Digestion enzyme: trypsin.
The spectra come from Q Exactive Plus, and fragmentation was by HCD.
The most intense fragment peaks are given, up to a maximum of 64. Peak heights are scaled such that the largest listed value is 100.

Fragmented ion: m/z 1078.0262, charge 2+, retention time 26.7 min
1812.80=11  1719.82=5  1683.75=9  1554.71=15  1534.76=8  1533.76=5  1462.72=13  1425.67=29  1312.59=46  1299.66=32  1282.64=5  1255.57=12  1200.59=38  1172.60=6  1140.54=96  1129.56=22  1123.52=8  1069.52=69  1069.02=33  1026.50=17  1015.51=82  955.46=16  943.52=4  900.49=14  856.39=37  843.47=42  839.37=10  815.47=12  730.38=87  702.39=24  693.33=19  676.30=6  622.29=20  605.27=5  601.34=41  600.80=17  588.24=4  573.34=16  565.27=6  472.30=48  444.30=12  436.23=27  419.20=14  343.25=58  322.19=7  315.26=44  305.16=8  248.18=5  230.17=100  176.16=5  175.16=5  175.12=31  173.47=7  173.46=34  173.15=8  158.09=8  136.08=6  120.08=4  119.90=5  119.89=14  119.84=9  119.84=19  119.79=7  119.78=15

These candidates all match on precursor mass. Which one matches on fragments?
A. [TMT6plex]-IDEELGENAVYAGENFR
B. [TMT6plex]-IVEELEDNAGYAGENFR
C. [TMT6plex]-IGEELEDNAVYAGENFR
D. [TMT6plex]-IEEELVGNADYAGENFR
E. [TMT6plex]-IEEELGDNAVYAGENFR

Candidate E, [TMT6plex]-IEEELGDNAVYAGENFR. b and y ions with a match: 19 for A, 13 for B, 21 for C, 21 for D and 29 for E.

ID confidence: 0.99
Ions assigned: 120.08 immonium F | 136.08 immonium Y | 158.09 y1-NH3 | 175.12 y1 | 230.17 tag ion | 305.16 y2-NH3 | 315.26 a1 | 322.19 y2 | 343.25 b1 | 419.20 y3-NH3 | 436.23 y3 | 444.30 a2 | 472.30 b2 | 565.27 y4 | 573.34 a3 | 601.34 b3 | 605.27 y5-NH3 | 622.29 y5 | 676.30 y6-NH3 | 693.33 y6 | 702.39 a4 | 730.38 b4 | 815.47 a5 | 839.37 y7-NH3 | 843.47 b5 | 856.39 y7 | 900.49 b6 | 955.46 y8 | 1015.51 b7 | 1026.50 y9 | 1069.02 p-H2O++ | 1069.52 p-NH3++ | 1123.52 y10-NH3 | 1129.56 b8 | 1140.54 y10 | 1172.60 a9 | 1200.59 b9 | 1255.57 y11 | 1282.64 b10-NH3 | 1299.66 b10 | 1312.59 y12 | 1425.67 y13 | 1462.72 b11 | 1533.76 b12 | 1534.76 b12 isotope | 1554.71 y14 | 1683.75 y15 | 1719.82 b14 | 1812.80 y16